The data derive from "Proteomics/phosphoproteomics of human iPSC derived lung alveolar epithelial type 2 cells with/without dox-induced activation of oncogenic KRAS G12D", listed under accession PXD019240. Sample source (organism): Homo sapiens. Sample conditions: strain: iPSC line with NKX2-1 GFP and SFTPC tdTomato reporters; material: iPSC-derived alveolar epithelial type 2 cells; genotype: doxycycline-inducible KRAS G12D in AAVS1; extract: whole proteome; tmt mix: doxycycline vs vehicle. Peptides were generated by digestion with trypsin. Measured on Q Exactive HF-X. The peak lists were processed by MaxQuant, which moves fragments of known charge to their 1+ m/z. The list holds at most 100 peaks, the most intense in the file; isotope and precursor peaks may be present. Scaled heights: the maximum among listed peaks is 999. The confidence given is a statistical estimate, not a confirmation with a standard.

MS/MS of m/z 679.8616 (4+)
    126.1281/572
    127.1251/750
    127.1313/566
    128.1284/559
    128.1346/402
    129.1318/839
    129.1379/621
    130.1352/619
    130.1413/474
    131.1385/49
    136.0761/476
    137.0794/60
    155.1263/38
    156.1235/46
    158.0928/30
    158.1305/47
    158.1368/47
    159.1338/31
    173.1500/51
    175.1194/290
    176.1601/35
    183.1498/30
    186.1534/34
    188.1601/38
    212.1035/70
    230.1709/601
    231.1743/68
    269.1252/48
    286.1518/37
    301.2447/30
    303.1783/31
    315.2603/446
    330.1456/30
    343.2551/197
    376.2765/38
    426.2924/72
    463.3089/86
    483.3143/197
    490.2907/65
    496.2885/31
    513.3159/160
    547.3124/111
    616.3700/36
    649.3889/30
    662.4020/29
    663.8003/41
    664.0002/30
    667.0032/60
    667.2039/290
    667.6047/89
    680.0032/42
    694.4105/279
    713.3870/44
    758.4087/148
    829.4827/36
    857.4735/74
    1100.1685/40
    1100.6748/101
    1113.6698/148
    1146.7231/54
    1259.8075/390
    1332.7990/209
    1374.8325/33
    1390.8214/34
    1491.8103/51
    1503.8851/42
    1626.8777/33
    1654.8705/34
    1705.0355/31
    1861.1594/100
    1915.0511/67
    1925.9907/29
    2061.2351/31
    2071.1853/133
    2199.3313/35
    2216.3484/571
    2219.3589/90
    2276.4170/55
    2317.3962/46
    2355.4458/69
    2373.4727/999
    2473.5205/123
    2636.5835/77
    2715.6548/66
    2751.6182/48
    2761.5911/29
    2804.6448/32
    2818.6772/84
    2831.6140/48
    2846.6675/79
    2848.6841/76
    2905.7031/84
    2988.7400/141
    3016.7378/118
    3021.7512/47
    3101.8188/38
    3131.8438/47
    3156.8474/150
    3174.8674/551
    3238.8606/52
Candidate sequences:
  [+229.1629]-VMVGMGQK[+229.1629]DSYVGDEAQSK[+229.1629] 0.65
Observed mass: 2715.417 Da
Peaks accounted for:
y1: 376.28
y2: 463.31
y4: 662.40
b4: 616.37
b10: 1491.81
b11: 1654.87
b14: 1925.99
a1: 301.24
a11: 1626.88
immonium Y: 136.08
whole tag: 230.17
tag reporter: 126.13
tag reporter: 127.13
tag reporter: 127.13
tag reporter: 128.13
tag reporter: 128.13
tag reporter: 129.13
tag reporter: 129.14
tag reporter: 130.14
tag reporter: 130.14
tag reporter: 131.14
immonium Y 13C: 137.08
whole tag 13C: 231.17